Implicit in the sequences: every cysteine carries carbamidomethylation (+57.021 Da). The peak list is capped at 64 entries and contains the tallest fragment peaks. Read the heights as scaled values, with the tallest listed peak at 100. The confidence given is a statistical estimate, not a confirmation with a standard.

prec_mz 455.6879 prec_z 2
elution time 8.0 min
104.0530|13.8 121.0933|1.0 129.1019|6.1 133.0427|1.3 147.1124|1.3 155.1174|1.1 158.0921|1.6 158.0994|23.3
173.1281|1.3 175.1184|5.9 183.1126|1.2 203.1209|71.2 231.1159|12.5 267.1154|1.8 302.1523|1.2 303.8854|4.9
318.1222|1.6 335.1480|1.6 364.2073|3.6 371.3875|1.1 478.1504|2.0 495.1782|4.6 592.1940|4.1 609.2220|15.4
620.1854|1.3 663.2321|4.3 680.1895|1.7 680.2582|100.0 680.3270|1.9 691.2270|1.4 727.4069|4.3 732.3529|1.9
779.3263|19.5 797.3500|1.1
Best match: MVANCCR
Reliability: 99%
Calculated mass: 909.3619 Da | Mass error: -0.7 ppm | Measured neutral mass: 909.361 Da
Marked peaks:
175.1184	y1
335.1480	y2
495.1782	y3
609.2220	y4
680.2582	y5
779.3263	y6
231.1159	b2
302.1523	b3
158.0921	y1-NH3
318.1222	y2-NH3
478.1504	y3-NH3
592.1940	y4-NH3
663.2321	y5-NH3
203.1209	a2
104.0530	immonium M
133.0427	immonium C(cam)

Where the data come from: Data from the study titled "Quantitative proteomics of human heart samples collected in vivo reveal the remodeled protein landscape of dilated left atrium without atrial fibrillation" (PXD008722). In terms of species, the sample is from Homo sapiens. The sample: material: right atrium biopsy; clinical group: mitral valve regurgitation; fraction: 4. Enzyme: trypsin. The spectra come from Q Exactive, and fragmentation was by HCD.